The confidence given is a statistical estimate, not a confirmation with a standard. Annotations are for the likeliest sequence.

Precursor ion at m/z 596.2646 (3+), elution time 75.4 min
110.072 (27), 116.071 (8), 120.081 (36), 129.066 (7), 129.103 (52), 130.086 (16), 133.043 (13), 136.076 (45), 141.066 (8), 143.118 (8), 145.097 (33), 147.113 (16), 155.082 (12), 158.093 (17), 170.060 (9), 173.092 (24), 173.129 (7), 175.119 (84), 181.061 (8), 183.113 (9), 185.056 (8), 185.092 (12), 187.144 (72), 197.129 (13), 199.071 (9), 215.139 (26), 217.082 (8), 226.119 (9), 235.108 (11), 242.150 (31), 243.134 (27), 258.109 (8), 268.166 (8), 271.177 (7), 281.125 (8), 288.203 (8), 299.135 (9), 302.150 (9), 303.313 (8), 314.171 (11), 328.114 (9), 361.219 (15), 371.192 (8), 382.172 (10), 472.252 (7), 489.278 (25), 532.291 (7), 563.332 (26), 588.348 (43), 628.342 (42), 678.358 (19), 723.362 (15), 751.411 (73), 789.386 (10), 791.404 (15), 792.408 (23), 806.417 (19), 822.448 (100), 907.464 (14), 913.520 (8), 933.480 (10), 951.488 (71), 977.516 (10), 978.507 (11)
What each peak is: 175.119: y1, 120.081: imm. F, 145.097: a2, 563.332: y4, 173.092: b2, 806.417: y6, 678.358: y5, 158.093: y1-NH3, 907.464: y7, 133.043: imm. C(cam), 155.082: b2-H2O, 978.507: y8, 789.386: y6-NH3, 288.203: y2, 271.177: y2-NH3
Potential peptides:
- TAESEMC[Carbamidomethyl]ATQDFQLR: 99%
Elemental formula: C72H115N21O28S2 | Cleavages seen: 8 of 14 | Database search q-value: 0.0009 | Protein match: Mitochondria-eating protein (Spata18, Q0P557) | Position in protein: 94-108 | Taxon: Mus musculus | Neutral mass: 1785.772 Da

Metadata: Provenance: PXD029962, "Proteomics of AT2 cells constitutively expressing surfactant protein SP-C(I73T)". The sample under study is from Mus musculus. Recorded for this sample: strain: C57BL/6J; material: isolated lung alveolar type 2 cells; genotype: Sftpc I73T knock-in with Emc3 deletion in AT2 cells (I73T/CreERT;Emc3 flox/flox). The protein sample was treated with trypsin for digestion. Fragmentation: HCD; instrument: Q Exactive HF.